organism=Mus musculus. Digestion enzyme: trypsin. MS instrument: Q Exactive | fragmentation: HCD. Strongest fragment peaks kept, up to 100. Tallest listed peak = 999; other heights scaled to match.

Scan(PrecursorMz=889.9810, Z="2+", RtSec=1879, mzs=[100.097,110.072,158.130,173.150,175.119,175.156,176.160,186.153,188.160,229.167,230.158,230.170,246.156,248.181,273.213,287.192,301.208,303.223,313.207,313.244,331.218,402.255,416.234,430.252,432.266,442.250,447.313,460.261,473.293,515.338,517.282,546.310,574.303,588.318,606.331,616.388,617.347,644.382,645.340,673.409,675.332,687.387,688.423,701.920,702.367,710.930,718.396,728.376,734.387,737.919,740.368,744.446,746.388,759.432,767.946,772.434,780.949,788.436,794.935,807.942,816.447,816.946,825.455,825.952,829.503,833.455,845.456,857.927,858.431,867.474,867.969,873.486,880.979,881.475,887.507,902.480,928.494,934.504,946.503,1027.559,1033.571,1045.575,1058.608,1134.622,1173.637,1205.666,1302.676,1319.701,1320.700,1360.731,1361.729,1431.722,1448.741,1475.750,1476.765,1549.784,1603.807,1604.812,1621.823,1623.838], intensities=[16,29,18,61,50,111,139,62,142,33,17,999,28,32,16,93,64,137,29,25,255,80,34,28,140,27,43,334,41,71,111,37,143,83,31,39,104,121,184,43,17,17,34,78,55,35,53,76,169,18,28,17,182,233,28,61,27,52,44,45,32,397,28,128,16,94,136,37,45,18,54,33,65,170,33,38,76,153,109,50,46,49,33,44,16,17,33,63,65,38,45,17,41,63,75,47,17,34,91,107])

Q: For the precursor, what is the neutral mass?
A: It comes to 1777.947 Da, via (m/z − 1.00728) × 2.

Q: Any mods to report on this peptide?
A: Reportable modification: yes; a TMT 6/10/11-plex tag on the N-terminus and a TMT 6/10/11-plex tag on K10.

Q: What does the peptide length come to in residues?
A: 13 amino acid residues.

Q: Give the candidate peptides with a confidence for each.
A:
- [TMT6plex]-TEGGATVTVK[TMT6plex]DDQ | 0.99

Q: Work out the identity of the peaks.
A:
* 230.170 = cleaved tag
* 303.223 = a1
* 331.218 = b1
* 432.266 = a2
* 442.250 = b2-H2O
* 460.261 = b2
* 473.293 = int. K[TMT6plex]D
* 517.282 = b3
* 546.310 = a4
* 574.303 = b4
* 588.318 = int. K[TMT6plex]DD
* 617.347 = a5
* 645.340 = b5
* 673.409 = int. TVK[TMT6plex]D
* 687.387 = int. VK[TMT6plex]DD
* 701.920 = b10++
* 718.396 = a6
* 728.376 = b6-H2O
* 734.387 = y4
* 746.388 = b6
* 759.432 = b11++
* 807.942 = b12-H2O++
* 816.946 = b12++
* 833.455 = y5
* 845.456 = b7
* 880.979 = p-H2O++
* 881.475 = p-NH3++
* 928.494 = b8-H2O
* 934.504 = y6
* 946.503 = b8
* 1027.559 = b9-H2O
* 1033.571 = y7
* 1045.575 = b9
* 1134.622 = y8
* 1205.666 = y9
* 1302.676 = y11-NH3
* 1319.701 = y11
* 1320.700 = y11 iso1
* 1431.722 = y12-NH3
* 1448.741 = y12

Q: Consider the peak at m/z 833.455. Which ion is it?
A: The peak at m/z 833.455 is assigned to y5, which represents the last 5 residues (VKDDQ), charge 1+.

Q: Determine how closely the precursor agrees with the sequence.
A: theoretical_mz=889.9805; error=+0.6 ppm.